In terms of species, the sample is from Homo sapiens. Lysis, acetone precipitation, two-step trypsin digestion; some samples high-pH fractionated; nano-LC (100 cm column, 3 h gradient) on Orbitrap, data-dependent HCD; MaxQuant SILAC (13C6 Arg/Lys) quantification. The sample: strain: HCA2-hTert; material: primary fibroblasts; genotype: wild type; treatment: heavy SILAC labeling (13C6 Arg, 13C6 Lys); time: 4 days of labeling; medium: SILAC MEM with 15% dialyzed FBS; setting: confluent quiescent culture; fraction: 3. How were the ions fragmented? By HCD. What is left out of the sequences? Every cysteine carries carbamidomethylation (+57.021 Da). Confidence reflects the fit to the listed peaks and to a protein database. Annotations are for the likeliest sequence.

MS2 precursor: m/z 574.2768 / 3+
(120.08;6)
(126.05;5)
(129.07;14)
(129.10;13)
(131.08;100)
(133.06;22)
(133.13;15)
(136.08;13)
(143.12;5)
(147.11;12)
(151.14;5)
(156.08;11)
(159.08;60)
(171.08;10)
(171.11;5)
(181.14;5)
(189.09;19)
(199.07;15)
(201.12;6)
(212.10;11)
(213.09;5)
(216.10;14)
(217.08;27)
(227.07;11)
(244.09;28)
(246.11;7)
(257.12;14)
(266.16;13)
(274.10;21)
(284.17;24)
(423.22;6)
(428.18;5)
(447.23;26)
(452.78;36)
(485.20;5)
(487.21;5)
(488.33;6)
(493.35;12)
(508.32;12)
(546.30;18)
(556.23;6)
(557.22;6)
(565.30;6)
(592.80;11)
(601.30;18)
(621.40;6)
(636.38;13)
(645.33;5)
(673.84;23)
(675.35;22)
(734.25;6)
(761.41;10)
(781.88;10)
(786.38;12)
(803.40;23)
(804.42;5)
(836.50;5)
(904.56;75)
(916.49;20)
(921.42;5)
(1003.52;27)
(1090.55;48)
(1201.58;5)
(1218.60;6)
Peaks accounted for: y(1) at 147.11; y(2) at 284.17; y(3) at 447.23; y(4) at 546.30; y(5) at 675.35; y(6) at 803.40; y(7) at 916.49; y(8) at 1003.52; y(9) at 1090.55; y(10) at 1218.60; y(11)++ at 645.33; y(12)++ at 673.84; y(14)++ at 781.88; b(2) at 159.08; b(3) at 246.11; y(1)-H2O at 129.10; y(2)-H2O at 266.16; y(6)-NH3 at 786.38; y(10)-NH3 at 1201.58; y(10)-NH3++ at 601.30; b(6)-H2O at 485.20; a(2) at 131.08; int. GA at 129.07; int. SE-CO at 189.09; int. SE-H2O at 199.07; int. SL at 201.12; int. QS at 216.10; int. SE at 217.08; int. GAQ at 257.12; int. SEG at 274.10; Imm-Y at 136.08
Interpretation: SASEGAQSSLQEVYHK - very strong
Modifications: none
Calculated mass: 1719.8064 Da
Mass error: +1.3 ppm
Explained intensity: 63%
Cleavages seen: 14 of 15
Source protein: Proteasome subunit alpha type-5 (PSMA5, P28066)
Protein positions: 172-187
Taxon: Homo sapiens
Observed mass: 1719.809 Da
Residues whose order the peaks leave open: S1-A2